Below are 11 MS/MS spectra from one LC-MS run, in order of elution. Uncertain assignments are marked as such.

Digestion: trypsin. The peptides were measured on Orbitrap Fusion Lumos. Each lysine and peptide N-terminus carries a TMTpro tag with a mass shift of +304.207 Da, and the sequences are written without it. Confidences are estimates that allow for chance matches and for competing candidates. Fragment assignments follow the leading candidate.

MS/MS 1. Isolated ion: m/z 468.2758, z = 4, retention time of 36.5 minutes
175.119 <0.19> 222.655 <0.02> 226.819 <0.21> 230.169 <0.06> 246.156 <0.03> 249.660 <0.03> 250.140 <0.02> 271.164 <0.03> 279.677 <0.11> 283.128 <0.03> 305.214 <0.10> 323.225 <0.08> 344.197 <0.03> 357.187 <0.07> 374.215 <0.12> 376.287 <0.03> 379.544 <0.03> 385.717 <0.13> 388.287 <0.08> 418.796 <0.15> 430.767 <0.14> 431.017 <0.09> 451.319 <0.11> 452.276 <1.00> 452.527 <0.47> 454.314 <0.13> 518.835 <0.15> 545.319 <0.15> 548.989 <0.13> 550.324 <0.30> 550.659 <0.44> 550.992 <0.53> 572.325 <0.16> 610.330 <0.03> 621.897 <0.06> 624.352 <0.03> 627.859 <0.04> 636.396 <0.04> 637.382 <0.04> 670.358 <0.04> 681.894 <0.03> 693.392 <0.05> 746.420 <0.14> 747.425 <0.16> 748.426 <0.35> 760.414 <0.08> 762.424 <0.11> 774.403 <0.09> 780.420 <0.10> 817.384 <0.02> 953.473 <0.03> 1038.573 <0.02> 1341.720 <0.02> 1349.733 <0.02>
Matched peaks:
mz,ion
175.119,y_1 +R
222.655,y_3++ +LR
279.677,y_4++ +N
344.197,y_5++ +E
418.796,b_2++ +VK
454.314,b_3++ +A
518.835,b_4++ +E
271.164,y_4-NH3++
670.358,y_5-NH3
376.287,a_1
452.276,precursor-CH4SO++++
305.214,intact tag
452.527,precursor-CH4SO++++ 13C
Putative peptide: VKAEM(+15.99)ENLRR
ID confidence: strong

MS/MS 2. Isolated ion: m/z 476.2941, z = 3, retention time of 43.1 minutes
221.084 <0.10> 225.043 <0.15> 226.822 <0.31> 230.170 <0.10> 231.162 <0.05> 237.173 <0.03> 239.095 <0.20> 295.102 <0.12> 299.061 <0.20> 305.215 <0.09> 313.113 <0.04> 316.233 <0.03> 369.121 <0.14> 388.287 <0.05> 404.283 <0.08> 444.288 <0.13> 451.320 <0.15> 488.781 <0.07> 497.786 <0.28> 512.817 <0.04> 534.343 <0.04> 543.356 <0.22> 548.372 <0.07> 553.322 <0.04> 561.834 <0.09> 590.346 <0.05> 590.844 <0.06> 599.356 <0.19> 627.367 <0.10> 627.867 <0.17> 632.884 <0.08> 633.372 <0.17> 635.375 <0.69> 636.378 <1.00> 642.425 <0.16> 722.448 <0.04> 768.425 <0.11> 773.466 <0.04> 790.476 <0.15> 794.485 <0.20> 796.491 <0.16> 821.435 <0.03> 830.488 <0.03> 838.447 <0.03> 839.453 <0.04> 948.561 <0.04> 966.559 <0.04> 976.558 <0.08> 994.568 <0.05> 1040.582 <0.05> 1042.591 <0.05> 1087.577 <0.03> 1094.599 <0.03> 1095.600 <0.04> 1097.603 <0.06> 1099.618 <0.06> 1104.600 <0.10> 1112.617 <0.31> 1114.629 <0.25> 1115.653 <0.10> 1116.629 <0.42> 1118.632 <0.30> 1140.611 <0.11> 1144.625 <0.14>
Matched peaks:
mz,ion
451.320,y_1 +K
768.425,y_4 +MGE
966.559,y_6 +VV
231.162,b_1++ +R
976.558,b_6
488.781,b_6++
543.356,b_2-NH3
642.425,b_3-NH3
773.466,b_4-NH3
830.488,b_5-NH3
948.561,a_6
305.215,intact tag
Putative peptide: RVVMGEK
ID confidence: moderate

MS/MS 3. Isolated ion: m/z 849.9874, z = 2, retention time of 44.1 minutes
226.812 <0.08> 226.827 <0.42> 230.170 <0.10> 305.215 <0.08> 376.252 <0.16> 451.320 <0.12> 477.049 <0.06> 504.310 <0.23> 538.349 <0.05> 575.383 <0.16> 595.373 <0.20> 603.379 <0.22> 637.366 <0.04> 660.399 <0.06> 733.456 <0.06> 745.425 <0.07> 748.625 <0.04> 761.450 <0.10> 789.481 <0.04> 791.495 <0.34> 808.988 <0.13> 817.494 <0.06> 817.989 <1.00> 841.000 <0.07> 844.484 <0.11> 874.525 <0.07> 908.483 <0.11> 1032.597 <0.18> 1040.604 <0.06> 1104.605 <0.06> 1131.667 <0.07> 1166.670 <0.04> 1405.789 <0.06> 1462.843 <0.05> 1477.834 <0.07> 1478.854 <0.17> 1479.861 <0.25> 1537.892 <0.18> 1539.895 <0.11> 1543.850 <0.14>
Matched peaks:
mz,ion
451.320,y_1 +K
538.349,y_2 +S
595.373,y_3 +G
791.495,y_5 +PV
376.252,b_1 +A
504.310,b_2 +Q
603.379,b_3 +V
660.399,b_4 +G
761.450,b_5 +T
908.483,b_6 +M(+15.99)
1104.605,b_8 +PV
1032.597,y_8-CH4SO
1131.667,y_9-CH4SO
844.484,b_6-CH4SO
1040.604,b_8-CH4SO
575.383,a_3
733.456,a_5
817.989,precursor-CH4SO++
305.215,intact tag
Putative peptide: AQVGTM(+15.99)PVGSK
ID confidence: very strong

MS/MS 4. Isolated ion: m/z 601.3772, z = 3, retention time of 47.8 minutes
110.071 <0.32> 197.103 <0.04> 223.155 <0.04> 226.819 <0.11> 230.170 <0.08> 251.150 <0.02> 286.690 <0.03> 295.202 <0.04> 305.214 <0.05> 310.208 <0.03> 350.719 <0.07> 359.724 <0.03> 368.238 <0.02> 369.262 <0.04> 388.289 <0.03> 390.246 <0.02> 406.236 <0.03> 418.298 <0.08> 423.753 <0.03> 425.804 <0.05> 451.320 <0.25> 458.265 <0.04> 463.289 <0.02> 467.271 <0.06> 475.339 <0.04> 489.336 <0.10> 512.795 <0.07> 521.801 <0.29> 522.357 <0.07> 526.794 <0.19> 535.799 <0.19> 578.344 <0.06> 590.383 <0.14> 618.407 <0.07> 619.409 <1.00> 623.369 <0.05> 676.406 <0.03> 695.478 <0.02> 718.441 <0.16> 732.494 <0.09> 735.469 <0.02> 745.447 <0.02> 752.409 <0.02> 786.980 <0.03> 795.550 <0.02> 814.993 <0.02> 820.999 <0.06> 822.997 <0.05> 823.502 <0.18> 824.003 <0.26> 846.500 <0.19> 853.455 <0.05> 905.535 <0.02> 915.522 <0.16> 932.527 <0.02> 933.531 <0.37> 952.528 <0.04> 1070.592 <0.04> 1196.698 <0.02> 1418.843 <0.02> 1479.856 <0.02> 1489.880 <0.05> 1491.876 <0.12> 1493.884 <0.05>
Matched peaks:
mz,ion
451.320,y_1 +K
623.369,y_3 +GD
752.409,y_4 +E
853.455,y_5 +T
952.528,y_6 +V
369.262,b_1++ +K
425.804,b_2++ +I
475.339,b_3++ +V
590.383,b_5++ +TE
676.406,b_7++ +GD
305.214,intact tag
Putative peptide: KIVTEGDK
ID confidence: strong
Looks chimeric with: LATQQSHIPAK (3+), giving b_2 489.336, y_2 522.357, y_3 619.409, b_4 718.441, y_4 732.494, b_5 846.500, b_6 933.531, b_7 1070.592

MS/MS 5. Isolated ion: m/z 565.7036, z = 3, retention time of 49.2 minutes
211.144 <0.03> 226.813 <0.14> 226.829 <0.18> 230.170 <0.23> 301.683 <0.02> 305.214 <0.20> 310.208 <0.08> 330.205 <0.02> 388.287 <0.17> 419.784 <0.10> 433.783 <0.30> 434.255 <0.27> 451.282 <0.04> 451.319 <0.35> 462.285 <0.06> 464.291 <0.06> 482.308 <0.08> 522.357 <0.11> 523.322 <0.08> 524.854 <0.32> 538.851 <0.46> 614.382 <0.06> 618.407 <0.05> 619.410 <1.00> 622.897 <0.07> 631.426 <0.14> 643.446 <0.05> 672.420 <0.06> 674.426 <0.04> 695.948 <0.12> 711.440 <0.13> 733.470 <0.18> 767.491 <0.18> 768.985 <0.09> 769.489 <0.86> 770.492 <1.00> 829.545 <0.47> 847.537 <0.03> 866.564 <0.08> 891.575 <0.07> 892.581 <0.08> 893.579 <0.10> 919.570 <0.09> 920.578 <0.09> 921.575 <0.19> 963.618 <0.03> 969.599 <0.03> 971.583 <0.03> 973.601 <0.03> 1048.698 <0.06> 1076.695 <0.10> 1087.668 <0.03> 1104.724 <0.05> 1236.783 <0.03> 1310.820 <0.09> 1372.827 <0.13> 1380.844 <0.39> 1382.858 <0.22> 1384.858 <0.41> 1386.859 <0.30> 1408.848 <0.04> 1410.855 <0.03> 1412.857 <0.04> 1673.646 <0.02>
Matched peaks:
mz,ion
451.319,y_1 +K
522.357,y_2 +A
619.410,y_3 +P
310.208,y_3++
829.545,y_5 +PL
631.426,y_6++ +K
434.255,b_1 +E
866.564,b_2 +K
433.783,b_2++
963.618,b_3 +P
482.308,b_3++
1076.695,b_4 +L
538.851,b_4++
622.897,b_6++ +PA
614.382,b_6-NH3++
1048.698,a_4
643.446,internal KPL
305.214,intact tag
Putative peptide: EKPLPAK
ID confidence: very strong

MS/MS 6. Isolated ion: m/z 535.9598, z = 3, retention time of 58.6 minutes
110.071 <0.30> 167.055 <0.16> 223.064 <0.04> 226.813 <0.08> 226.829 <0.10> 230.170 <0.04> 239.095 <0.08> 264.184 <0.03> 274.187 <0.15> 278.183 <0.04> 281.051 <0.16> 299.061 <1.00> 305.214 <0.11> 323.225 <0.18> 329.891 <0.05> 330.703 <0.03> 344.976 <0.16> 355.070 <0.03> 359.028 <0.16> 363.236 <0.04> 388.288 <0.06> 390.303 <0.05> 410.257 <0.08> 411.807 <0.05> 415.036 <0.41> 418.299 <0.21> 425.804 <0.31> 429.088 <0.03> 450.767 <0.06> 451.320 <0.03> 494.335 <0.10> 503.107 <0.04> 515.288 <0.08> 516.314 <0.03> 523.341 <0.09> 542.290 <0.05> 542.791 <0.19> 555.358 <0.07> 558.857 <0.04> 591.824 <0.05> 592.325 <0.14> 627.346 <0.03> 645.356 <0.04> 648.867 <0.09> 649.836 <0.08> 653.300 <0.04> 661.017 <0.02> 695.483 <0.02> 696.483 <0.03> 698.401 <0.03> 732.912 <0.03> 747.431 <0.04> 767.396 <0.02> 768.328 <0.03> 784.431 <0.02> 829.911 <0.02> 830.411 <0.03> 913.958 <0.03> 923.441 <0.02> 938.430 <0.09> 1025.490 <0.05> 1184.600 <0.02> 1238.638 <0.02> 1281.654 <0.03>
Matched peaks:
mz,ion
653.300,y_6
768.328,y_7 +D
938.430,y_9 +GL
418.299,b_1 +I
555.358,b_2 +H
278.183,b_2++
363.236,b_4++ +IG
390.303,a_1
110.071,Imm-H
305.214,intact tag
Putative peptide: IHIGLDNYSGGR
ID confidence: strong

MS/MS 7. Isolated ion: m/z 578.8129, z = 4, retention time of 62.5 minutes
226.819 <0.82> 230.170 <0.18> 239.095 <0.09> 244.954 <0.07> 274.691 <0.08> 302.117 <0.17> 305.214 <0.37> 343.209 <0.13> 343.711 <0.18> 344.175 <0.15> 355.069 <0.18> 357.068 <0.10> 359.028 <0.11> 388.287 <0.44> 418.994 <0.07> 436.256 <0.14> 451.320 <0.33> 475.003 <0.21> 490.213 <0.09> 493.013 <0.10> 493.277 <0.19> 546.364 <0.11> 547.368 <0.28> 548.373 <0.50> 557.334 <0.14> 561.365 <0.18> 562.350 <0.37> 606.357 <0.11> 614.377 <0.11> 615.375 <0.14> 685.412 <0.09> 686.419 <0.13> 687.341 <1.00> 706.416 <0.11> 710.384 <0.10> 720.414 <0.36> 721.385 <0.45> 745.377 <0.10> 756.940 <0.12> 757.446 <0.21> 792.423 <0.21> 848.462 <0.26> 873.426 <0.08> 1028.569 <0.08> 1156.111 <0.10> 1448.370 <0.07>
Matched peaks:
mz,ion
687.341,y_6
344.175,y_6++
873.426,y_7 +W
710.384,y_9++ +NK
436.256,b_1 +M
493.277,b_2 +G
606.357,b_3 +L
721.385,b_4 +D
792.423,b_5 +A
720.414,b_8++ +TNK
305.214,intact tag
Putative peptide: MGLDATNKWPGETQR
ID confidence: very strong

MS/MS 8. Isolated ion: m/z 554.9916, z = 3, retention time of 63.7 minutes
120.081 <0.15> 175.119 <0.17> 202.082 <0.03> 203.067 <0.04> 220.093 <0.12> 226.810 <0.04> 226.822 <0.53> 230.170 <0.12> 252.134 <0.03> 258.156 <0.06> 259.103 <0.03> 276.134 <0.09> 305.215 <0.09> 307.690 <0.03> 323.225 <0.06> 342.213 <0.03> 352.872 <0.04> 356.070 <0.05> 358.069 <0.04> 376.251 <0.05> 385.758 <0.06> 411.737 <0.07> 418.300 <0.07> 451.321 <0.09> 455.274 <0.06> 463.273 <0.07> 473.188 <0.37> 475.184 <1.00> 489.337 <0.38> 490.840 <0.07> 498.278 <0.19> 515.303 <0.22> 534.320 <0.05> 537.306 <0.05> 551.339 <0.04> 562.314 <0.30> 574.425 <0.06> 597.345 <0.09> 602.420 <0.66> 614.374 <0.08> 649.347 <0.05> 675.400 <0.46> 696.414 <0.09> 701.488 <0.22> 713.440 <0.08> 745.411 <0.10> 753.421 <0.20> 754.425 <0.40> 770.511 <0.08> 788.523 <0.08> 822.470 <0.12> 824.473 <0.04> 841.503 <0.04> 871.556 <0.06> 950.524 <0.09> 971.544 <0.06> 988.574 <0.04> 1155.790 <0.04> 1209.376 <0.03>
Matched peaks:
mz,ion
175.119,y_1 +R
515.303,y_4 +PSR
258.156,y_4++
614.374,y_5 +V
307.690,y_5++
713.440,y_6 +V
841.503,y_7 +Q
988.574,y_8 +F
376.251,b_1 +A
562.314,b_3 +GE
675.400,b_4 +I
822.470,b_5 +F
950.524,b_6 +Q
498.278,y_4-NH3
597.345,y_5-NH3
696.414,y_6-NH3
824.473,y_7-NH3
971.544,y_8-NH3
534.320,a_3
120.081,Imm-F
305.215,intact tag
Putative peptide: AGEIFQVVPSRR
ID confidence: very strong

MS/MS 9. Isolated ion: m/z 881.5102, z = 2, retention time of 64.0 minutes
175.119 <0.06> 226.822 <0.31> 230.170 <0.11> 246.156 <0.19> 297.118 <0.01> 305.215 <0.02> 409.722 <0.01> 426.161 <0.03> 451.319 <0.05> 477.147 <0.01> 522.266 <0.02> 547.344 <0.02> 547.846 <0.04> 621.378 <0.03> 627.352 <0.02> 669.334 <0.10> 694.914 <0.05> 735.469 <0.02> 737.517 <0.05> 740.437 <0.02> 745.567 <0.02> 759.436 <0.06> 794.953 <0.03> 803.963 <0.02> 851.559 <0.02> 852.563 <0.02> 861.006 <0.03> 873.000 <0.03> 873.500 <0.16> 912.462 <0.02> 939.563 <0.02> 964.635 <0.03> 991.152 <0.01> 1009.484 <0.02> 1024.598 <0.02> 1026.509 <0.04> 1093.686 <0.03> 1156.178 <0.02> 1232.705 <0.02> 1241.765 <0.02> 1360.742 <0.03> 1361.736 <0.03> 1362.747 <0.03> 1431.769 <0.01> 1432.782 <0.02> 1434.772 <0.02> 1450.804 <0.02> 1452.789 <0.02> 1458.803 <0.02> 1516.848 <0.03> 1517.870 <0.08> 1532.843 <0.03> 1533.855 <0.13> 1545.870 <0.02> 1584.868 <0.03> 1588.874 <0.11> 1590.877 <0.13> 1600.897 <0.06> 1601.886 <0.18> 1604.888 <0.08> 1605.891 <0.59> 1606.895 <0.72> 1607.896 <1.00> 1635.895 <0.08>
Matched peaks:
mz,ion
175.119,y_1 +R
246.156,y_2 +A
522.266,y_4 +FE
669.334,y_5 +F
737.517,b_1 +K
851.559,b_2 +N
964.635,b_3 +I
1093.686,b_4 +E
547.344,b_4++
873.000,precursor-NH3++
305.215,intact tag
852.563,b_2 13C
Putative peptide: KNIEFFEAR
ID confidence: strong

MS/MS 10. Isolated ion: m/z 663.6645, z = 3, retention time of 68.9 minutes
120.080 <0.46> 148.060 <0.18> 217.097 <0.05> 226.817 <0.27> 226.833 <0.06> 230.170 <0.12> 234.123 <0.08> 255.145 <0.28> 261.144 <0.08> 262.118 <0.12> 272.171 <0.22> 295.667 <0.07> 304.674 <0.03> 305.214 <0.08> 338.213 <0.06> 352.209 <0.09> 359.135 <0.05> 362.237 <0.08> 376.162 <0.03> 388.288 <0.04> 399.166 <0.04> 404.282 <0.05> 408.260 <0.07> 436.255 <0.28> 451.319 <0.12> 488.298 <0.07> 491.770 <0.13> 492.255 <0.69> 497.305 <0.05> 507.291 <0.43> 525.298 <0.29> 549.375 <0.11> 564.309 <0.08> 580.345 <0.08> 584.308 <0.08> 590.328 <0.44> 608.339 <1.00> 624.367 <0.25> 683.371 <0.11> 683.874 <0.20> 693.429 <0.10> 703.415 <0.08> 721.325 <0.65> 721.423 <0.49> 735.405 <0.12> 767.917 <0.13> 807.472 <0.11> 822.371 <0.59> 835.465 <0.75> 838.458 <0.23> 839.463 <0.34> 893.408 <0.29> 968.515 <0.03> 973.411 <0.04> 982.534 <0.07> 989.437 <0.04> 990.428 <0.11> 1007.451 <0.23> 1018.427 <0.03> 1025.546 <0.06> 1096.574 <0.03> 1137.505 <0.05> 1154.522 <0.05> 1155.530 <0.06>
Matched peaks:
mz,ion
272.171,y_2 +PR
492.255,y_4 +GY
721.325,y_7 +GGD
822.371,y_8 +T
893.408,y_9 +A
1007.451,y_10 +N
1154.522,y_11 +F
436.255,b_1 +M
507.291,b_2 +A
608.339,b_3 +T
721.423,b_4 +L
835.465,b_5 +N
982.534,b_6 +F
1096.574,b_7 +N
255.145,y_2-NH3
989.437,y_10-H2O
990.428,y_10-NH3
590.328,b_3-H2O
703.415,b_4-H2O
408.260,a_1
580.345,a_3
693.429,a_4
807.472,a_5
234.123,internal NF-CO
262.118,internal NF
376.162,internal NFN
120.080,Imm-F
305.214,intact tag
1155.530,y_11 13C
Putative peptide: MATLNFNATGGDGYPR
ID confidence: very strong

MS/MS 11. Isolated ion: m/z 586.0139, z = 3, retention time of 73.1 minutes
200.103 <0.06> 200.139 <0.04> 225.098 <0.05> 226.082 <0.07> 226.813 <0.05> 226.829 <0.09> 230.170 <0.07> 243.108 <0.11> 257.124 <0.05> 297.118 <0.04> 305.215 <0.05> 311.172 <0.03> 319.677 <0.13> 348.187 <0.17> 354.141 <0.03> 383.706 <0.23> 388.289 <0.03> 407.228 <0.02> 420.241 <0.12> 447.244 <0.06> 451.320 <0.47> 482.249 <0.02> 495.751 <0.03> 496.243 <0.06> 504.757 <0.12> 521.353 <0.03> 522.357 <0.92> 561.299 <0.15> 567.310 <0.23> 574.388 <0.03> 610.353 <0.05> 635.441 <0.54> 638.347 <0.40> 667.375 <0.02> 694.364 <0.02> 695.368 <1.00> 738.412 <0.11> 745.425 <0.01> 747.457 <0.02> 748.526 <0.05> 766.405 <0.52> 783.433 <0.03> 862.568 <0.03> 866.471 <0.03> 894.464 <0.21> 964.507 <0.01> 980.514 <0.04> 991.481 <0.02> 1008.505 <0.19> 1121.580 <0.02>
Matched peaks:
mz,ion
451.320,y_1 +K
522.357,y_2 +A
635.441,y_3 +L
748.526,y_4 +L
862.568,y_5 +N
420.241,b_1 +D
567.310,b_2 +F
638.347,b_3 +A
695.368,b_4 +G
766.405,b_5 +A
894.464,b_6 +Q
1008.505,b_7 +N
991.481,b_7-NH3
610.353,a_3
667.375,a_4
738.412,a_5
866.471,a_6
980.514,a_7
200.103,internal AQ
243.108,internal QN
257.124,internal GAQ
305.215,intact tag
Putative peptide: DFAGAQNLLAK
ID confidence: very strong